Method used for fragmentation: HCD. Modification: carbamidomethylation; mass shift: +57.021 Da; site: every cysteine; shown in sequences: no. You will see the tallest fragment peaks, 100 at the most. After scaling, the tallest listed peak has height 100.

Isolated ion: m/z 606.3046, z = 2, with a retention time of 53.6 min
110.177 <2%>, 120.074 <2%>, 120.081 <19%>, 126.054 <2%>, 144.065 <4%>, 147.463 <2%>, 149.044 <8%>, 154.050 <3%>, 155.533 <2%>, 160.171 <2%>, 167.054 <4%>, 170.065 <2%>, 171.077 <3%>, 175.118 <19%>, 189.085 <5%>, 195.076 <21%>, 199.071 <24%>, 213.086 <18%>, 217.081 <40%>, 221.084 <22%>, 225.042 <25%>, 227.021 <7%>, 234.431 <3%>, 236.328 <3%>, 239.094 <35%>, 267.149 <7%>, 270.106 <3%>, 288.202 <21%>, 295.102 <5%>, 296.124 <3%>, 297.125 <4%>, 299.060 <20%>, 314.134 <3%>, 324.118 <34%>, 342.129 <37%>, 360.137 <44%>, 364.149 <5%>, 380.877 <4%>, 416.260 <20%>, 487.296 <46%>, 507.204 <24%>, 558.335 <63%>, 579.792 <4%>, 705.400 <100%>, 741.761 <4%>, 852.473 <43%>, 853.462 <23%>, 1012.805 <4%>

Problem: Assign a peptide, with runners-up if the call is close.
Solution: [Acetyl]-TSEFFAAQLR (99%)

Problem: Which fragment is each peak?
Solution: F immonium 120.08 | b1 144.07 | y1 175.12 | int. SE-28 189.09 | int. SE-18 199.07 | b2-18 213.09 | int. SE 217.08 | y2 288.20 | b3-18 342.13 | b3 360.14 | int. SEF 364.15 | y3 416.26 | y4 487.30 | b4 507.20 | y5 558.34 | y6 705.40 | y7 852.47

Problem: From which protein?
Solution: Glutathione hydrolase 1 proenzyme (GGT1, P19440), residues 346 to 355 (not unique: other genes encoding it, 4).

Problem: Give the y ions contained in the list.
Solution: y1, y2, y3, y4, y5, y6 and y7.